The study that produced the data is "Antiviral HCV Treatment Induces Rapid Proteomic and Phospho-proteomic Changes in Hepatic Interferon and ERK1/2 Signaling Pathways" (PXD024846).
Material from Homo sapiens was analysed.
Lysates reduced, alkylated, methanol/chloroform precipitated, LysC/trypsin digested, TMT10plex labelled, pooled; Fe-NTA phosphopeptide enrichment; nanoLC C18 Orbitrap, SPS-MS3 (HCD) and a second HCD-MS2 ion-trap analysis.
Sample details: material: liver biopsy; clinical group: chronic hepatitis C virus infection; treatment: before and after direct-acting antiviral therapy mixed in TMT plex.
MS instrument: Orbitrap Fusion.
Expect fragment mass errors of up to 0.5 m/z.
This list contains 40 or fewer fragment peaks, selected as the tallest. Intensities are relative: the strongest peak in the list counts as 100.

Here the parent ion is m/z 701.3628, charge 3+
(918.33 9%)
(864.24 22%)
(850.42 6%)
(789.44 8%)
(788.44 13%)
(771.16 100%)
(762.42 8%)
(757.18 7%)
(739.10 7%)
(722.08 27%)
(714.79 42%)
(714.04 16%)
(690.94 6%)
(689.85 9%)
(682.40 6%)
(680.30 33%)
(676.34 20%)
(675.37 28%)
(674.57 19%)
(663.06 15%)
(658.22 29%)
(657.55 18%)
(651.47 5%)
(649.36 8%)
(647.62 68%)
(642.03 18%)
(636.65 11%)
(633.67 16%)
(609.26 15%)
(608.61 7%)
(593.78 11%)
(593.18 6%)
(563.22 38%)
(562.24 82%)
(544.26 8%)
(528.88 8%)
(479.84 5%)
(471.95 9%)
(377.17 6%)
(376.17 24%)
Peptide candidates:
1) (tmt)-RLS(ph)M(ox)ENEELLWK(tmt) (0.99)
Molecular formula: C84[13C]8H151N20[15N]2O29PS
Error: -0.9 ppm
Matched intensity: 57%
Cleavages seen: 7 of 11
Marked peaks: y1 at 376.17, y1+i at 377.17, b5(2+) at 471.95, b6-H3PO4(2+) at 479.84, b6(2+) at 528.88, y2 at 562.24, y2+i at 563.22, b7(2+) at 593.18, b8-H3PO4(2+) at 608.61, b8(2+) or y3-NH3 at 658.22, y3 at 675.37, b9(2+) at 714.79, b10-H3PO4(2+) at 722.08, b10(2+) at 771.16, y4 at 788.44, y4+i at 789.44, b11(2+) at 864.24